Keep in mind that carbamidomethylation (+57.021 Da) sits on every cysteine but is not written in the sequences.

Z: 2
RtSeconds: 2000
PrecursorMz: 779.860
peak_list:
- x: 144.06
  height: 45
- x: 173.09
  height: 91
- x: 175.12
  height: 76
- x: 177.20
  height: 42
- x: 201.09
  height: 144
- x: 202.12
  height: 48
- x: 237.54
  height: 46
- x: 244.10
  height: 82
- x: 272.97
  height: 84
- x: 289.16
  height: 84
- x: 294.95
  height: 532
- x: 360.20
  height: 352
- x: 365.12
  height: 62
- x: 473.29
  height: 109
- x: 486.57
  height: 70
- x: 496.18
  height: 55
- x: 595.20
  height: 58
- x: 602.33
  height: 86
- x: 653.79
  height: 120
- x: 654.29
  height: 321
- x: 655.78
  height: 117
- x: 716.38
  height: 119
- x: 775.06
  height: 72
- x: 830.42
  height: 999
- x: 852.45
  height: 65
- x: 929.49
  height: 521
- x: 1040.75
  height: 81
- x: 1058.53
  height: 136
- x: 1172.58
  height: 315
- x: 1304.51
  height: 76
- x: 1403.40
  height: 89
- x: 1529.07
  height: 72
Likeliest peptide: AEGENEVNNELANR (high)
Mods: none
Taxon: Homo sapiens
Fragment matches: a2 173.09; y1 175.12; b2 201.09; EN internal 244.10; y2 289.16; y3 360.20; y4 473.29; y5 602.33; y6 716.38; y7 830.42; y8 929.49; y9 1058.53; y10 1172.58

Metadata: The sample was sourced from Homo sapiens. The fragments were produced by HCD.